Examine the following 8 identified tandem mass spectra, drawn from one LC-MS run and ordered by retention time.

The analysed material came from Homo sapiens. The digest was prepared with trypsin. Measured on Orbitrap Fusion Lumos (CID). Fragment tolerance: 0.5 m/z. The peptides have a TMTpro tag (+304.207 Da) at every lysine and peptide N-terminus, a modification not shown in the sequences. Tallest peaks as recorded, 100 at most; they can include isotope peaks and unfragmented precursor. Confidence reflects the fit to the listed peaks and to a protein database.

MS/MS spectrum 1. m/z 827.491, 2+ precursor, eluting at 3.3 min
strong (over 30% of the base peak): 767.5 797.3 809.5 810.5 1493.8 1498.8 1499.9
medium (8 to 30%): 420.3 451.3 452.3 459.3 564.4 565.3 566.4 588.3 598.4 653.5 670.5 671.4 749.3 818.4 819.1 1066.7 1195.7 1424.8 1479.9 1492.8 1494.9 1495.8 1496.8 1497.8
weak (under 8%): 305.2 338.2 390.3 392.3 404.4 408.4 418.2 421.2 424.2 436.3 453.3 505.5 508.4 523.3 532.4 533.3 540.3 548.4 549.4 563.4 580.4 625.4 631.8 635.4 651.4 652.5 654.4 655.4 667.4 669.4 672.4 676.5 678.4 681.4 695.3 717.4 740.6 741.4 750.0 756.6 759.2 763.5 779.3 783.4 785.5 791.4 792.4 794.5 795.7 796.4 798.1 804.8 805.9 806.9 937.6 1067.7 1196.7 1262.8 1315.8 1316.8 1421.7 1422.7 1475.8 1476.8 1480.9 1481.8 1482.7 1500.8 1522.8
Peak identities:
1195.7	b5
818.4	prec-H2O^2+
459.3	y4
598.4	b5^2+
588.3	y5
1479.9	b8
1066.7	b4
1196.7	b5 M+1
717.4	y6
1480.9	b8 M+1
392.3	b1
937.6	b3
1067.7	b4 M+1
505.5	b2
1262.8	y8
Hits:
* SLKEEGVQR (90%)
Mods: only the fixed ones
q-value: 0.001
Neutral mass: 1652.967 Da
Order not shown by the fragments: G6-Q8

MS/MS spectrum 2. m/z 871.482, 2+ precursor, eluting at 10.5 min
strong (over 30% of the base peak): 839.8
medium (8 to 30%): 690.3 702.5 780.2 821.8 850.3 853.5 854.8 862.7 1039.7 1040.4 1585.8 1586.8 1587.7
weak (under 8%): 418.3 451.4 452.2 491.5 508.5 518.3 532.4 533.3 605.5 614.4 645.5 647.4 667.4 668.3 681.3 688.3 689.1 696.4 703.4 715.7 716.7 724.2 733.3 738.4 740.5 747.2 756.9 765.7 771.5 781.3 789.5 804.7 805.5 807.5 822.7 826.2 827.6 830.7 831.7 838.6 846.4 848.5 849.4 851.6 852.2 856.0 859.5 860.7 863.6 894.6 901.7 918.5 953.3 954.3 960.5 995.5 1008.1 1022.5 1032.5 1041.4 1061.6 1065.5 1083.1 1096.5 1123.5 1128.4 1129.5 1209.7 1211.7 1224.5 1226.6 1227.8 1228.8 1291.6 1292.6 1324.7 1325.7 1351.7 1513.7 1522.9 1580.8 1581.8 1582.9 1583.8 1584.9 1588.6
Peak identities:
862.7	prec-H2O^2+
702.5	y4
533.3	b2
1209.7	y8
451.4	y1
771.5	y5-H2O
807.5	b4-NH3
789.5	y5
1022.5	b6-H2O
418.3	b1
703.4	y4 M+1
1324.7	y9
696.4	b3
918.5	y6
1291.6	b9
668.3	a3
Hits:
* LDYQESPPGK (99%)
Mods: only the fixed ones
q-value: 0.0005
Neutral mass: 1740.949 Da
Order not shown by the fragments: P7-G9

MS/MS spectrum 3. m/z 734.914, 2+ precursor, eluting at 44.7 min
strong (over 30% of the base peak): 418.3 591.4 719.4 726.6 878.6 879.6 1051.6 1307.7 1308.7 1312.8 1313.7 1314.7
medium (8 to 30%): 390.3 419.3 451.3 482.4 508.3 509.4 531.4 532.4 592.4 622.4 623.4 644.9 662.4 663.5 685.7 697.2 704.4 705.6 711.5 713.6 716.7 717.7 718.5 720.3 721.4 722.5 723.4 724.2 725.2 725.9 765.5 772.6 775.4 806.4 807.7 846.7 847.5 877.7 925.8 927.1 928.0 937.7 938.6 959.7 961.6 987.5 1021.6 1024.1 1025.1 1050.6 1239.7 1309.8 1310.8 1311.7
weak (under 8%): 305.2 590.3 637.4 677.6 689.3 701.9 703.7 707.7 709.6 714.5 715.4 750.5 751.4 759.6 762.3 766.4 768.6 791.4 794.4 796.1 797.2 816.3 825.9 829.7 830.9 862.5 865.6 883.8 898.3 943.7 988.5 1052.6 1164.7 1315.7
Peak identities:
591.4	b3
878.6	y7
879.6	y7 M+1
725.9	prec-H2O^2+
704.4	b4
482.4	y4
987.5	b6
1050.6	y9
765.5	y6
419.3	b1
705.6	b4 M+1
592.4	b3 M+1
766.4	y6 M+1
988.5	b6 M+1
1164.7	b8-NH3
Hits:
* NGDLPWPPLR (90%)
Mods: only the fixed ones
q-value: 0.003
Neutral mass: 1467.813 Da
Order not shown by the fragments: G2-D3, P5-W6, P7-R10

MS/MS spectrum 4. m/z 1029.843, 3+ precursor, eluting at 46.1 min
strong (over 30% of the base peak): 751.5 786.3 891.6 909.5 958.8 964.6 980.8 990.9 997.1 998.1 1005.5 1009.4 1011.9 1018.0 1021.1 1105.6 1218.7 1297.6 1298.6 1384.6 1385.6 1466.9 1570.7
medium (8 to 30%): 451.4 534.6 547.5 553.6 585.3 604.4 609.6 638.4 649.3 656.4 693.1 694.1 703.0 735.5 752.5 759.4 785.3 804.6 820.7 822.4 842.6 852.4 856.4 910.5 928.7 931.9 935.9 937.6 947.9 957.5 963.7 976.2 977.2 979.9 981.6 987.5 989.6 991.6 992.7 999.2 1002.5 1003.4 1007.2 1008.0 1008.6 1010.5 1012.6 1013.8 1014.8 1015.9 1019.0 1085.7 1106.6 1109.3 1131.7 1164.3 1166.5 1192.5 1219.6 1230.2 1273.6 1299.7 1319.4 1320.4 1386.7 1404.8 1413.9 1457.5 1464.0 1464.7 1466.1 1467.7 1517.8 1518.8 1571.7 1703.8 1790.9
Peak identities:
1297.6	y12
1384.6	y13
1298.6	y12 M+1
1570.7	y14
909.5	b6
1105.6	b8
1385.6	y13 M+1
1218.7	b9
786.3	y14^2+
1571.7	y14 M+1
1517.8	b12
852.4	b13^2+
1404.8	b11
1413.9	b24^2+
910.5	b6 M+1
693.1	y13^2+
1703.8	b13
957.5	y9
1457.5	b25^2+
1106.6	b8 M+1
1518.8	b12 M+1
822.4	b5
656.4	y6
842.6	y15^2+
735.5	b4
1790.9	b14
785.3	y7 or y22^3+
856.4	y8
585.3	y5
1219.6	b9 M+1
649.3	y12^2+
Hits:
* AEETSSPVIGELWSPDQTAEASHVSR (99%)
Mods: only the fixed ones
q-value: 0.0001
Neutral mass: 3086.507 Da
Order not shown by the fragments: A1-T4, P7-V8, G10-E11, P15-Q17, A19-E20, S22-V24

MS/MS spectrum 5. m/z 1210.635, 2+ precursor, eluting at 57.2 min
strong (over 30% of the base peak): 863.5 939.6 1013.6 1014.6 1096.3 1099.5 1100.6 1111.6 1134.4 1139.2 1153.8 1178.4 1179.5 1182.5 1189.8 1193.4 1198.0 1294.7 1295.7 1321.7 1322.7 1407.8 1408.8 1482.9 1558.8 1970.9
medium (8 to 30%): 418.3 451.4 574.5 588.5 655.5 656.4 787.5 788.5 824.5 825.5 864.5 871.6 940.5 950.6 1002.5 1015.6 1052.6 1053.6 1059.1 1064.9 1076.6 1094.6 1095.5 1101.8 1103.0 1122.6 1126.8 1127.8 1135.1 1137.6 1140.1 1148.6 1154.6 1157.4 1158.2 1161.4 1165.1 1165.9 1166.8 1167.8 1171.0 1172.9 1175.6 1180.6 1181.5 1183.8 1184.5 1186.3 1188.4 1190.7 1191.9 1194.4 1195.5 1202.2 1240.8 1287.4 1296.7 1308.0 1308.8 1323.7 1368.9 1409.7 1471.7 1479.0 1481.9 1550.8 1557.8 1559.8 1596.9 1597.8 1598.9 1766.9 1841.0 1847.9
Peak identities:
1099.5	y7
1321.7	b11
863.5	b6
451.4	y1
1557.8	y12
655.5	y3
871.6	y5
418.3	b1
1094.6	b9
1095.5	b9 M+1
1002.5	y6
1076.6	b9-H2O
656.4	y3 M+1
950.6	b7
574.5	b3
Hits:
* IGVSSDSGSINPMSEGFK (90%)
Mods: only the fixed ones
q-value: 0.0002
Neutral mass: 2419.255 Da
Order not shown by the fragments: G2-V3, S4-D6, G8-S9, I10-N11, S14-E15, G16-F17

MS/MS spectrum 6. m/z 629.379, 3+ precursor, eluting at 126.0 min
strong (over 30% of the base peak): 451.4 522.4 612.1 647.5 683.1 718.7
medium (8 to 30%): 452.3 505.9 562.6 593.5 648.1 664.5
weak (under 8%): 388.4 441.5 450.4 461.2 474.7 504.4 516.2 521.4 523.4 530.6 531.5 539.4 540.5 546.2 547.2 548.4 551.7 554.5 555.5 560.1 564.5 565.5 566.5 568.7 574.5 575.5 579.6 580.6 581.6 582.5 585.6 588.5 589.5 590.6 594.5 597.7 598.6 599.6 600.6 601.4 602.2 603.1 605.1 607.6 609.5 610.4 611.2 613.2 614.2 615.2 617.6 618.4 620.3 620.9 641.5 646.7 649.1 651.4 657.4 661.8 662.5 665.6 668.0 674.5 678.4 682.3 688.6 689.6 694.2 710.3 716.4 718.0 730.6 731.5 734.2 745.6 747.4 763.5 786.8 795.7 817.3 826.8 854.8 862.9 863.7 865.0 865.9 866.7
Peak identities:
683.1	b11^2+
718.7	b12^2+
451.4	y1
647.5	b10^2+
612.1	b9^2+
522.4	y2
562.6	b8^2+
593.5	y3
505.9	b7^2+
664.5	y4
452.3	y1 M+1
523.4	y2 M+1
665.6	y4 M+1
594.5	y3 M+1
Hits:
* SFSALAELVAAAK (99%)
Mods: only the fixed ones
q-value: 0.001
Neutral mass: 1885.115 Da
Order not shown by the fragments: S1-E7

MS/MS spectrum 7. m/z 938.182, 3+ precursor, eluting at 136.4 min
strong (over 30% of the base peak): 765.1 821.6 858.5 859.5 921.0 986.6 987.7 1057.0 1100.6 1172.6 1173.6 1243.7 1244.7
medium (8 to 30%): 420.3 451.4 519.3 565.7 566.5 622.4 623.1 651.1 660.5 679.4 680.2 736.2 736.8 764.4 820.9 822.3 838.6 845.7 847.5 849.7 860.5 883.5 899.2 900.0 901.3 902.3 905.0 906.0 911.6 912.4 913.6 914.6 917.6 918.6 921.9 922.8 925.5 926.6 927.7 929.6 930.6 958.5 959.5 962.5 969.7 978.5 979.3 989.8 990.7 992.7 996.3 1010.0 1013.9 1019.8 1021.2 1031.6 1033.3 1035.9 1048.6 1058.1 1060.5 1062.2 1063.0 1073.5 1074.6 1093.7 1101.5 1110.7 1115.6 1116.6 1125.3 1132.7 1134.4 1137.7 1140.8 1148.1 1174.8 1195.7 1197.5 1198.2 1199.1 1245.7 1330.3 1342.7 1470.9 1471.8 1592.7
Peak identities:
858.5	y8
859.5	y8 M+1
1172.6	y12
986.6	y10
1243.7	b9
929.6	y9
1197.5	b22^2+
820.9	b14^2+
1115.6	y11
849.7	b15^2+
519.3	y5
420.3	y4
1470.9	b12
1342.7	y14
660.5	b3
930.6	y9 M+1
Hits:
* EIINAIDGIGGLGIGEGAPEIVTGSR (99%)
Mods: only the fixed ones
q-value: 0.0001
Neutral mass: 2811.524 Da
Order not shown by the fragments: E1-I3, N4-I9, G10-L12, G13-I14, P19-I21, T23-R26

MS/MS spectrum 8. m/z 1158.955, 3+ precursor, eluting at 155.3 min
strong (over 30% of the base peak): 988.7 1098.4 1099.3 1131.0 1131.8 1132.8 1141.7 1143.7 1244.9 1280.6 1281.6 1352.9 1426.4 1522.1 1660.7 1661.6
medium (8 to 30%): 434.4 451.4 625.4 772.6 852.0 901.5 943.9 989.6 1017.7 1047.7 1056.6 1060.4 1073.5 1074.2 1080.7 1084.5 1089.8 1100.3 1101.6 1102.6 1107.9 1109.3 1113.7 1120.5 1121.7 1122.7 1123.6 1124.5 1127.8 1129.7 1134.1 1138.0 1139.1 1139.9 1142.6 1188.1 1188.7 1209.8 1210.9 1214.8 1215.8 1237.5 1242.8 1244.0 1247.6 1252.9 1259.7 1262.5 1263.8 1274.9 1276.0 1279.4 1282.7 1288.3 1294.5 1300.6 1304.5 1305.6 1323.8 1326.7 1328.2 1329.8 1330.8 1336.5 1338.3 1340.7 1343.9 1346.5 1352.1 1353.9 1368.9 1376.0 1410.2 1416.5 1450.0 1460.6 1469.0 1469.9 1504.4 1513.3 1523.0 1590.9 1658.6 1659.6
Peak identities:
1098.4	y17^2+
1280.6	b9
1281.6	b9 M+1
1660.7	y12
988.7	y6
1131.0	b18^2+
1661.6	y12 M+1
1143.7	b8
1214.8	y8
1101.6	y7
451.4	y1
989.6	y6 M+1
772.6	y4
1329.8	y9
1330.8	y9 M+1
434.4	b1 or y1-NH3
1056.6	b7
625.4	y3
1215.8	y8 M+1
1274.9	y20^2+
901.5	y5
Hits:
* EPNPQGESHPPLNLAFLDILSEFSSK (90%)
Mods: only the fixed ones
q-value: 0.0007
Neutral mass: 3473.843 Da
Order not shown by the fragments: E1-G6, P10-L14, A15-L17